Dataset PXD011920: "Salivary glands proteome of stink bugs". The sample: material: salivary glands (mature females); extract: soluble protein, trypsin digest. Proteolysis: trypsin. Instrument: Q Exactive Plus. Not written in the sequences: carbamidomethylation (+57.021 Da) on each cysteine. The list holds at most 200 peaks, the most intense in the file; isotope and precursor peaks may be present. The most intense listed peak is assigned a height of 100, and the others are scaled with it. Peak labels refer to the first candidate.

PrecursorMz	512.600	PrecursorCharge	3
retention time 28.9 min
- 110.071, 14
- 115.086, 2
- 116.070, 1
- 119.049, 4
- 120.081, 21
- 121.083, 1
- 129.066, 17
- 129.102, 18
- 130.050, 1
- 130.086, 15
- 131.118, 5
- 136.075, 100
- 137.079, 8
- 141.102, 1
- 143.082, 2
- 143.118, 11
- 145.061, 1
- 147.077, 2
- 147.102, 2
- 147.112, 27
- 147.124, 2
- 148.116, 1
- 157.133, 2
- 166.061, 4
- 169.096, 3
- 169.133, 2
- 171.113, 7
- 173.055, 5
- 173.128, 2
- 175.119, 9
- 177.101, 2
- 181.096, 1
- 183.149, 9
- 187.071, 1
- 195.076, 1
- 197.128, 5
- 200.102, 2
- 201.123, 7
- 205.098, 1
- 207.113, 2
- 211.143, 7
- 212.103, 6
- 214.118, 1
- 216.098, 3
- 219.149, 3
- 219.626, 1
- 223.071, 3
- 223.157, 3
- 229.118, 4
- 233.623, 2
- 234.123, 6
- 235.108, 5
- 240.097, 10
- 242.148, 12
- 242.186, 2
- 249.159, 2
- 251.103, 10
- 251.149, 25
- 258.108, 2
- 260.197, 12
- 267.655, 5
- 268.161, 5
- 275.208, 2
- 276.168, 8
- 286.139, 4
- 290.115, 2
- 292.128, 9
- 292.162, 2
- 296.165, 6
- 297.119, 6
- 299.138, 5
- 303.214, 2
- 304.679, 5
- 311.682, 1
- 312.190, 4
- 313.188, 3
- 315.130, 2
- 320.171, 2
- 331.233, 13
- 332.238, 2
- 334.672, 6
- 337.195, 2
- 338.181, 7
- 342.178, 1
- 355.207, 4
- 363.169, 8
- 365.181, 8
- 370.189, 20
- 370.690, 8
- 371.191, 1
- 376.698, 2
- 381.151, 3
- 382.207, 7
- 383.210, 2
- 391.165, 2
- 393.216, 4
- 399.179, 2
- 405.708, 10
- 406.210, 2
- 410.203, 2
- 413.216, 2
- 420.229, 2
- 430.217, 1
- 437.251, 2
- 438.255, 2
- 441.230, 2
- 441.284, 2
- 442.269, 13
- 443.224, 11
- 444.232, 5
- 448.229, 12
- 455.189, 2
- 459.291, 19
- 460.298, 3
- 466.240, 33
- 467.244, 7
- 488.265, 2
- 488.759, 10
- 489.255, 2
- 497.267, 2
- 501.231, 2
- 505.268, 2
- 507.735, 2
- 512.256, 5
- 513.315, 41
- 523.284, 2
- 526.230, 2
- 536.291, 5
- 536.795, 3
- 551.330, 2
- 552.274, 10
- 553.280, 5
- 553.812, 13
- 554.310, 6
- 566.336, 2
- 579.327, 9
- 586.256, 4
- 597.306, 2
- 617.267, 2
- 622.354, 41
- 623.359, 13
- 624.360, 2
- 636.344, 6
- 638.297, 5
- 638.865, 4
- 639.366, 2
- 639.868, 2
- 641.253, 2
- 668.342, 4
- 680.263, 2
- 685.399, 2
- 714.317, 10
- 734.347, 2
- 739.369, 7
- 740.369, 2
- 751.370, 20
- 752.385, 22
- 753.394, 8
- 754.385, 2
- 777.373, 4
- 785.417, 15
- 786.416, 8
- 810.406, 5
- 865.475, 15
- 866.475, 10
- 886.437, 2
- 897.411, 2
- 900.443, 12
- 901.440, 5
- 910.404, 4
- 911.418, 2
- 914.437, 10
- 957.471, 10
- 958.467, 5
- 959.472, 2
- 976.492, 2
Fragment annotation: 110.071: immonium H, 129.102: y1-H2O, 130.086: y1-NH3, 136.075: immonium Y, 137.079: immonium Y M+1, 143.118: int(LG-CO), 145.061: int(GD-CO), 147.112: y1, 148.116: y1 M+1, 171.113: int(LG), 173.055: int(GD), 200.102: int(QA), 216.098: int(SQ), 223.157: a2, 233.623: b4²⁺, 242.148: int(QL), 242.186: y2-H2O, 251.149: b2, 260.197: y2, 286.139: int(LGD), 292.128: int(YQ), 311.682: y5²⁺, 313.188: int(QAI), 320.171: b3-H2O, 331.233: y3, 332.238: y3 M+1, 338.181: b3, 393.216: y6²⁺, 441.284: y4-H2O, 442.269: y4-NH3, 448.229: b4-H2O, 455.189: int(YYQ), 459.291: y4, 460.298: y4 M+1, 466.240: b4, 467.244: b4 M+1, 526.230: int(YYQA), 551.330: a5, 579.327: b5, 622.354: y5, 623.359: y5 M+1, 624.360: y5 M+2, 636.344: b6, 734.347: b7-NH3, 751.370: b7, 785.417: y6, 786.416: y6 M+1, 886.437: a8, 897.411: b8-NH3, 900.443: y7, 901.440: y7 M+1, 914.437: b8, 957.471: y8, 958.467: y8 M+1, 959.472: y8 M+2
Match: LHSQLGDYYQAIK
Match confidence: 0.99
Also possible: none close
Molecular formula: C70H106N18O21; Share of listed intensity explained: 49%; Backbone bonds with an ion: 11 of 12; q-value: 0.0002